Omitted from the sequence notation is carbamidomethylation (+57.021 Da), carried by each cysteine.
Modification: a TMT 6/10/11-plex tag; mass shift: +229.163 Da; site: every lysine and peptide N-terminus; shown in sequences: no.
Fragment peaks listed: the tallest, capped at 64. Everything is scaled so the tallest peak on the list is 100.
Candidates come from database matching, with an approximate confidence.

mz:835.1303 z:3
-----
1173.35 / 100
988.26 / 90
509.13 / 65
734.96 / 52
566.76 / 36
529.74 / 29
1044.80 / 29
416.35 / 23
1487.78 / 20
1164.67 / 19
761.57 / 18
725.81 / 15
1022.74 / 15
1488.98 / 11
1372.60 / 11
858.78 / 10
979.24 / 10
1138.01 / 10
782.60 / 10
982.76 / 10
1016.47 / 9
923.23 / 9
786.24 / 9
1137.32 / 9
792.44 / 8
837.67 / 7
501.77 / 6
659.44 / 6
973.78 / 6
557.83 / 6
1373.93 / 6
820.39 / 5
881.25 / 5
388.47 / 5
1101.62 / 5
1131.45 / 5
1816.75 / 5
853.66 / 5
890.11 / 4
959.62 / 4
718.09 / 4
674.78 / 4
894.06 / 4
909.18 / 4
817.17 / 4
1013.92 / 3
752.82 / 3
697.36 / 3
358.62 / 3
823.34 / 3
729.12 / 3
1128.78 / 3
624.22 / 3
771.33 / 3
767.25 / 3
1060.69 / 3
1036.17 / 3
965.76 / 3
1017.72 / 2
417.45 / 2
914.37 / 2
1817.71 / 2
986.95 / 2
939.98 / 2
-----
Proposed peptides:
1) WLPVQESSTDDKKPGE	99%
Modifications: only the fixed ones
Monoisotopic mass: 2502.3575 Da
Organism: Homo sapiens
Peptide ends: one end was not made by the enzyme
Peak labels:
| m/z | ion |
|---|---|
| 659.44 | y4 |
| 1016.47 | y5 |
| 509.13 | y5 2+ |
| 566.76 | y6 2+ |
| 624.22 | y7 2+ |
| 674.78 | y8 2+ |
| 718.09 | y9 2+ |
| 761.57 | y10 2+ |
| 890.11 | y12 2+ |
| 988.26 | y14 2+ |
| 1044.80 | y15 2+ |
| 416.35 | b1 |
| 725.81 | b4 |
| 853.66 | b5 |
| 982.76 | b6 |
| 1372.60 | b10 |
| 1487.78 | b11 |
| 923.23 | b12 2+ |
| 1101.62 | b13 2+ |
| 734.96 | b13 3+ |
| 786.24 | b15 3+ |
| 817.17 | y11-H2O 2+ |
| 979.24 | y14-H2O 2+ |
| 965.76 | b6-NH3 |
| 388.47 | a1 |
| 417.45 | b1 M+1 |

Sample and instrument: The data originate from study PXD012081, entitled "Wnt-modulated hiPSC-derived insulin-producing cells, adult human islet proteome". The biological source of the sample is Homo sapiens. The sample: run type: fraction series; material: hiPSC-derived pancreatic endocrine cells and adult pancreatic islets (mixed in TMT pool); extract: basic pH reversed-phase peptide fraction. Digested with trypsin. Acquired on Orbitrap Fusion with CID. The fragment scans are low resolution (about ±0.5 m/z).